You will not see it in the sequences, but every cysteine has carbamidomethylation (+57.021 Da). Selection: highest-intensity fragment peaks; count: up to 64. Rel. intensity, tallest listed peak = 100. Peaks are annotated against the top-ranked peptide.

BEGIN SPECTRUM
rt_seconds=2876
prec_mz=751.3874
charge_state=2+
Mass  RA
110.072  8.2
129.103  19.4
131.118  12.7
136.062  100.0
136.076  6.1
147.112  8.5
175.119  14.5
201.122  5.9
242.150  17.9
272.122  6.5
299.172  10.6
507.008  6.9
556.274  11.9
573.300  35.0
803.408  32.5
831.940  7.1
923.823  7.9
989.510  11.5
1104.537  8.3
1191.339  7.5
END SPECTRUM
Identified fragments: y1 at 175.119; b2 at 242.150; int(GVD) at 272.122; b3 at 299.172; y5-NH3 at 556.274; y5 at 573.300; y7 at 803.408; y9 at 989.510; y10 at 1104.537
Possible identities:
* LQGVDSVMVPTAER, probability 0.99
Modifications: none; Molecular formula: C63H108N18O22S; Precursor error: -0.3 ppm; Explained intensity: 44%; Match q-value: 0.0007; Precursor neutral mass: 1500.760 Da; Stretches of unproven order: L1-Q2, S6-V7, M8-V9, P10-E13

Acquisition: Digestion of the proteins employed trypsin.